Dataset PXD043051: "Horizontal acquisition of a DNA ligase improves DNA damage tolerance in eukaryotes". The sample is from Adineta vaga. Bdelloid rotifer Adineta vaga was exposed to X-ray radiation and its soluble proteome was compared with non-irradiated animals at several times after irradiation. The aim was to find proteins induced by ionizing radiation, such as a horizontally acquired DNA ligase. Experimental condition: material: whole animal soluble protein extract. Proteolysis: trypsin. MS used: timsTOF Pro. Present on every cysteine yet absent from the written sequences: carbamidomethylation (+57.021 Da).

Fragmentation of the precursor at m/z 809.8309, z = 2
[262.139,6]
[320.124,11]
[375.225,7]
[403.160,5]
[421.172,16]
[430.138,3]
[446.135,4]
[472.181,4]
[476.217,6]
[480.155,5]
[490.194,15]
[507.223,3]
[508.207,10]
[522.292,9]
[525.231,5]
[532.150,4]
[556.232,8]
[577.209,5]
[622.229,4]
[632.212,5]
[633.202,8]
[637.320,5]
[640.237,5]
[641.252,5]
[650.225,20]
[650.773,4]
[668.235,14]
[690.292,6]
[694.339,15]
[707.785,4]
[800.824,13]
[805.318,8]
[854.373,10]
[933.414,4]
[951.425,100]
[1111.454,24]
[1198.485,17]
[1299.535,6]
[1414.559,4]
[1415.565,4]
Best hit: GFDTSCPCGDFIDK
ID confidence: 99%
Molecular formula: C68H99N17O25S2 | Error: +2.0 ppm | Backbone bonds with an ion: 11 of 13 | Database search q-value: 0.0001
Annotated peaks:
[262.139,6] y2
[320.124,11] b3
[375.225,7] y3
[403.160,5] b4-H2O
[421.172,16] b4
[430.138,3] internal PCGD
[446.135,4] ?
[472.181,4] ?
[476.217,6] y8²⁺
[480.155,5] internal CGDF
[490.194,15] b5-H2O
[507.223,3] ?
[508.207,10] b5
[522.292,9] y4
[525.231,5] ?
[532.150,4] ?
[556.232,8] y9²⁺
[577.209,5] internal PCGDF
[622.229,4] ?
[632.212,5] ?
[633.202,8] ?
[637.320,5] y5
[640.237,5] a6
[641.252,5] ?
[650.225,20] b6-H2O
[650.773,4] ?
[668.235,14] b6
[690.292,6] internal PCGDFI
[694.339,15] y6
[707.785,4] y12²⁺
[800.824,13] prec-H2O²⁺
[805.318,8] ?
[854.373,10] y7
[933.414,4] y8-H2O
[951.425,100] y8
[1111.454,24] y9
[1198.485,17] y10
[1299.535,6] y11
[1414.559,4] y12
[1415.565,4] y12 isotope